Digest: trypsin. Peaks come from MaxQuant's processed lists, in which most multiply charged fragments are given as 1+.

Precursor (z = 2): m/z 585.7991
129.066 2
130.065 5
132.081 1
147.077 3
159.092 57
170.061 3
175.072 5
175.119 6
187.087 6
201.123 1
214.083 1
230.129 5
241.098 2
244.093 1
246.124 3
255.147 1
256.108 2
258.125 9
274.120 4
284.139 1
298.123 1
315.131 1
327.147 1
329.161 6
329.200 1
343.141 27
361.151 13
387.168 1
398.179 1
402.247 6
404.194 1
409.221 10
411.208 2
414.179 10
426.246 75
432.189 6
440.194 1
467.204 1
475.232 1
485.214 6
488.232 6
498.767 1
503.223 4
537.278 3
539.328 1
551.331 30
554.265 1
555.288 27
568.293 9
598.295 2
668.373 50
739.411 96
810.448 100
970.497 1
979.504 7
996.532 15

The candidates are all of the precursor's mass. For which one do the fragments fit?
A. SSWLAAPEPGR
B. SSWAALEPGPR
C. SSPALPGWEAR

B, peptide SSWAALEPGPR. Matched b and y ions by option: 8 for A, 12 for B and 4 for C.

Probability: 99%
Assigned peaks:
175.119 y1
426.246 y4
555.288 y5
668.373 y6
739.411 y7
810.448 y8
996.532 y9
498.767 y9^2
175.072 b2
361.151 b3
432.189 b4
503.223 b5
255.147 y2-NH3
409.221 y4-NH3
537.278 y5-H2O
979.504 y9-NH3
343.141 b3-H2O
414.179 b4-H2O
485.214 b5-H2O
598.295 b6-H2O
147.077 a2
404.194 a4
475.232 a5
230.129 int WA-CO
246.124 int SW-CO
256.108 int SW-H2O
258.125 int WA
274.120 int SW
329.161 int WAA
159.092 imm. W